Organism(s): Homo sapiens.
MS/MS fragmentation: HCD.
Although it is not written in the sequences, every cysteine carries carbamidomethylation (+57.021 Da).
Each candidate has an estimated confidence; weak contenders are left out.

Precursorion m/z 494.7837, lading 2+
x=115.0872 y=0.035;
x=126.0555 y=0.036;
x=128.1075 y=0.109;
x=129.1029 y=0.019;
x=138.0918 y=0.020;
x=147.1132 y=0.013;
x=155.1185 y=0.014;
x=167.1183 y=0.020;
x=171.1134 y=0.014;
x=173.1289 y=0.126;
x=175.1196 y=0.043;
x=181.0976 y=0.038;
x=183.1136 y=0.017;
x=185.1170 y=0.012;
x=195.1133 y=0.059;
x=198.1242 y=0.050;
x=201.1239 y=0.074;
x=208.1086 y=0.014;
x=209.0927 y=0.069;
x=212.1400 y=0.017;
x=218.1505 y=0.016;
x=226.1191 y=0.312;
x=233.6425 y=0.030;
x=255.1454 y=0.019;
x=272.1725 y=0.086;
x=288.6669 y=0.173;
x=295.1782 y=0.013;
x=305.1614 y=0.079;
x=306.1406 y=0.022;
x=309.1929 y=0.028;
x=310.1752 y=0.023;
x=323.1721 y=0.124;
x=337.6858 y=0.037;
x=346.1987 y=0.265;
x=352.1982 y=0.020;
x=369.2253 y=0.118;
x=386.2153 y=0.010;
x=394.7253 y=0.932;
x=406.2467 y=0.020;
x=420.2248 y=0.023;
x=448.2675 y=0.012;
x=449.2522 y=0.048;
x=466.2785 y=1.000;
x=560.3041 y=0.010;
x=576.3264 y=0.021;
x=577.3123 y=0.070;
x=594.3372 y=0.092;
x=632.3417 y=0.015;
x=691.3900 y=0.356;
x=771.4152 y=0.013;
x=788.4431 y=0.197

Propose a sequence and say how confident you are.
VTPPQPPPR (99%)

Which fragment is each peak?
175.1196 -> y1+ +R, 272.1725 -> y2+ +P, 369.2253 -> y3+ +P, 466.2785 -> y4+ +P, 233.6425 -> y4++, 594.3372 -> y5+ +Q, 691.3900 -> y6+ +P, 346.1987 -> y6++, 788.4431 -> y7+ +P, 394.7253 -> y7++, 201.1239 -> b2+ +VT, 255.1454 -> y2-NH3+, 352.1982 -> y3-NH3+, 448.2675 -> y4-H2O+, 449.2522 -> y4-NH3+, 577.3123 -> y5-NH3+, 337.6858 -> y6-NH3++, 771.4152 -> y7-NH3+, 386.2153 -> y7-NH3++, 183.1136 -> b2-H2O+, 173.1289 -> a2+, 167.1183 -> int PP-CO, 195.1133 -> int PP, 198.1242 -> int PQ-CO, 226.1191 -> int PQ, 323.1721 -> int PPQ, 420.2248 -> int PPQP

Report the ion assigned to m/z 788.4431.
m/z 788.4431 corresponds to y7+, i.e. the last 7 residues (PPQPPPR), charge 1+.

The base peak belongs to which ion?
m/z 466.2785 is identified as y4+, representing the last 4 residues (PPPR), charge 1+.

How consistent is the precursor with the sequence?
Theoretical m/z = 494.7824, thus error = +2.7 ppm.

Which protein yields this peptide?
Disabled homolog 2 (DAB2, P98082), residues 617 to 625.